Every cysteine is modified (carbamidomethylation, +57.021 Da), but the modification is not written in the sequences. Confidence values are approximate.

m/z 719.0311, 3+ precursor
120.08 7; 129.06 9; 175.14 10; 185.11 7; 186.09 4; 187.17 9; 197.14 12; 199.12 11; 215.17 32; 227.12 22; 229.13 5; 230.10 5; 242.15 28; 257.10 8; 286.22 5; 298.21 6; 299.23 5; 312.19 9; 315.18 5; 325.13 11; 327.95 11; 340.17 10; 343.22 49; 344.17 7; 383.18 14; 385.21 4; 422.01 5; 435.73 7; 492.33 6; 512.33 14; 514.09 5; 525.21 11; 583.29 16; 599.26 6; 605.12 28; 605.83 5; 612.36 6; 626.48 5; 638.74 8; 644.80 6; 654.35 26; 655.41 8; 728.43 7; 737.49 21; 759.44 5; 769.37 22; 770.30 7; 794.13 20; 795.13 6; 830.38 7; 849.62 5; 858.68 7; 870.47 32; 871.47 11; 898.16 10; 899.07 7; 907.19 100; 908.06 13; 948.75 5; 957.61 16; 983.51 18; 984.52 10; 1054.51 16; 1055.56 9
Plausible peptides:
1. GAITPEIGQSFALTDAAEAHR 99%
Modified residues: none | Elemental formula: C93H147N27O32 | Monoisotopic mass: 2154.0705 Da | Precursor error: +0.4 ppm | Explained intensity: 70% | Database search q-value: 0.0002 | Protein match: Quinone oxidoreductase (N4G62_12930, A0ABU5LSM2) | Neutral mass: 2154.071 Da
Matched peaks: 120.08 Imm-F | 129.06 b2 | 175.14 y1 | 242.15 b3 | 312.19 y2 | 315.18 a4 | 325.13 b4-H2O | 327.95 y6^2 | 343.22 b4 | 383.18 y3 | 385.21 y7^2 | 435.73 y8^2 | 512.33 y4 | 583.29 y5 | 605.12 y17^3 | 638.74 y18^3 | 644.80 y12^2 | 654.35 y6 | 655.41 y6 isotope | 728.43 y14-H2O^2 | 737.49 y14^2 | 769.37 y7 | 770.30 y7 isotope | 794.13 y15^2 | 858.68 y16^2 | 870.47 y8 | 871.47 y8 isotope | 898.16 y17-H2O^2 | 907.19 y17^2 | 957.61 y18^2 | 983.51 y9 | 984.52 y9 isotope | 1054.51 y10 | 1055.56 y10 isotope

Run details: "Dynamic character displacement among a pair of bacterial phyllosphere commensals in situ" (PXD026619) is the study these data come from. Organisms in this study: Rhizobium sp. Leaf68 and Sphingomonas sp. Leaf257. Protein cleavage by trypsin. The instrument was Orbitrap Fusion, and the fragmentation method was HCD. MS2 resolution: low (0.5 m/z tolerance).